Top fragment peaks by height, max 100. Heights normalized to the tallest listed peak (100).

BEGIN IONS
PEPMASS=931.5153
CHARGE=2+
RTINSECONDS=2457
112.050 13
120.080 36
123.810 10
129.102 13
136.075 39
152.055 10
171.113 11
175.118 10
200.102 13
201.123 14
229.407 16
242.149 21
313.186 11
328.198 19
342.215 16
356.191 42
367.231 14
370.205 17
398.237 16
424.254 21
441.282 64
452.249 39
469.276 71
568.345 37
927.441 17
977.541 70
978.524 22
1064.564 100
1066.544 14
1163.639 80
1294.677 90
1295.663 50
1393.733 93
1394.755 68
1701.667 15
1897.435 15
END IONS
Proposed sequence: LGAAGVVMVSGGVQAIFGTK 99%
Calculated monoisotopic mass: 1861.0132 Da | Cleavages seen: 10 of 19 | Protein: PTS system glucose-specific EIICB component (VC_2013, Q9KQI5) | Taxon: Vibrio cholerae
Peak annotations: {"452.249": "y4", "977.541": "y10", "1064.564": "y11", "1163.639": "y12", "1294.677": "y13", "171.113": "b2", "242.149": "b3", "313.186": "b4", "370.205": "b5", "469.276": "b6", "568.345": "b7", "129.102": "y1-H2O", "342.215": "a5", "441.282": "a6", "200.102": "QA internal", "356.191": "GVQA internal", "120.080": "imm F"}

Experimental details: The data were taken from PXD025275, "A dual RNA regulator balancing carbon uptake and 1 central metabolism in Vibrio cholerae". Origin (species): Vibrio cholerae O1 biovar El Tor str. N16961. The sample: material: cell lysate immunoprecipitate; genotype: wild type with empty vector control; treatment: anti-FLAG pull-down; medium: LB; time: mid-log phase. The protein sample was treated with trypsin for digestion. MS instrument: Q Exactive Plus | fragmentation: HCD.